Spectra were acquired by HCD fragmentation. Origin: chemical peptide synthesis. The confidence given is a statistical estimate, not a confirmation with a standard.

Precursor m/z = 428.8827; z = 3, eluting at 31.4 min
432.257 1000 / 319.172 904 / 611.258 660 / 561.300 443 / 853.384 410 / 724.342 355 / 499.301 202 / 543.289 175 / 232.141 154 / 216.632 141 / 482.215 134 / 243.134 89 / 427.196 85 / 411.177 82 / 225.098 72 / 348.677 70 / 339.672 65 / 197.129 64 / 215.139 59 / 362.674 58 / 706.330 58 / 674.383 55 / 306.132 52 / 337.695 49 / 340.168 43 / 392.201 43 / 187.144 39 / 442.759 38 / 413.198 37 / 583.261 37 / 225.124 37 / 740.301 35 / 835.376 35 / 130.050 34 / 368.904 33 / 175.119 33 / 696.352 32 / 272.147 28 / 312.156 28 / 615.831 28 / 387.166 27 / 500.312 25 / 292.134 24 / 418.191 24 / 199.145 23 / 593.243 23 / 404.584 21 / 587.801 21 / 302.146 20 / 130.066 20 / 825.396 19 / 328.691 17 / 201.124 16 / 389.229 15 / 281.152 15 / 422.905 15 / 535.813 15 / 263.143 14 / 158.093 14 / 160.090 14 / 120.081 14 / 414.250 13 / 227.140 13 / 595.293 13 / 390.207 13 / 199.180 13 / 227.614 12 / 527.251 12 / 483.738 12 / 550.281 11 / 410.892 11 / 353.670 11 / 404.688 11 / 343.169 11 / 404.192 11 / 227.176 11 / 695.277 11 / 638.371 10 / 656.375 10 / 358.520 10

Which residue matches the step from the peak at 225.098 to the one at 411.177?
That is a gap of 186.079, so it matches tryptophan (W) (residue mass 186.079).

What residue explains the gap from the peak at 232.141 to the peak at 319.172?
The residue matching the gap of 87.031 is serine (S), residue mass 87.032.

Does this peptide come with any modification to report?
None to report.

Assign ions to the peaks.
ion	m/z
y1	175.12
y2	232.14
y3	319.17
y3^2+	160.09
y4	432.26
y4^2+	216.63
y5	561.30
y5^2+	281.15
y6	674.38
y6^2+	337.70
b2	225.10
b3	411.18
b4	482.22
b5	611.26
b5^2+	306.13
b6	724.34
b6^2+	362.67
b7	853.38
b7^2+	427.20
b8^2+	483.74
b9^2+	527.25
y1-NH3	158.09
y3-NH3	302.15
y4-H2O	414.25
y5-H2O	543.29
y5-H2O^2+	272.15
y6-H2O	656.38
y6-H2O^2+	328.69
b5-H2O	593.24
b6-H2O	706.33
b6-H2O^2+	353.67
b7-H2O	835.38
b7-H2O^2+	418.19
a5	583.26
a6	696.35
int(IS)	201.12
int(EL-CO)	215.14
int(EL-H2O)	225.12
int(EL)	243.13
int(WAE)	387.17

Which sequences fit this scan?
1. SHWAELEISGR, 99%

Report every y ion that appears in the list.
y1, y2, y3, y4, y5 and y6.

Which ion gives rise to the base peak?
The peak at m/z 432.257 is assigned to y4, which represents the last 4 residues (ISGR), charge 1+.

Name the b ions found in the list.
b2, b3, b4, b5, b6, b7, b8 and b9.